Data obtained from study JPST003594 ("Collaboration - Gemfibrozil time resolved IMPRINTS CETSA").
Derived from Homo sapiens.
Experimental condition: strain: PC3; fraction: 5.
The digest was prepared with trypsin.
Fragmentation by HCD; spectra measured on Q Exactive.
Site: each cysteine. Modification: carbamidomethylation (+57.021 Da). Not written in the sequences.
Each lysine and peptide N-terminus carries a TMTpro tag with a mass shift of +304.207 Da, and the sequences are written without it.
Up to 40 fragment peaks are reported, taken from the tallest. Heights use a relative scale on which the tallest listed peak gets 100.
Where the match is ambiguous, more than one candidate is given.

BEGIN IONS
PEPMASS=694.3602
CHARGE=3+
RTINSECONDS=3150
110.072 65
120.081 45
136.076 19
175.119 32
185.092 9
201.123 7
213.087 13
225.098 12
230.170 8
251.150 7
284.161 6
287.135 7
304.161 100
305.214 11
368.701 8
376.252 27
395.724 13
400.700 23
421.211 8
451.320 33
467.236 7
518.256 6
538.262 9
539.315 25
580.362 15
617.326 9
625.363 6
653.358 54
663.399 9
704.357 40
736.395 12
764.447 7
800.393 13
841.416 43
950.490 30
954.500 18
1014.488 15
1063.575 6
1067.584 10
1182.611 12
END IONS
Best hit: AYNM(+15.99)VDIIHSVVDER, probability 0.99
PTMs: oxidation on M4 | Molecular formula: C84[13C]7H146N22[15N]2O29S | Bond coverage: 13 of 14 | Protein: Propionyl-CoA carboxylase beta chain, mitochondrial (PCCB, P05166) | Position in protein: 313-327 | Species: Homo sapiens | Observed mass: 2080.059 Da
Assignments:
- 110.072: imm H
- 136.076: imm Y
- 175.119: y1
- 225.098: int HS
- 251.150: int IH
- 287.135: y2-NH3
- 304.161: y2
- 305.214: cleaved tag
- 376.252: b1
- 421.211: y7²⁺
- 518.256: y4
- 539.315: b2
- 617.326: y5
- 625.363: a3
- 653.358: b3
- 704.357: y6
- 736.395: b4-CH4SO
- 800.393: b4
- 841.416: y7
- 950.490: b6-CH4SO
- 954.500: y8
- 1014.488: b6
- 1063.575: b7-CH4SO
- 1067.584: y9
- 1182.611: y10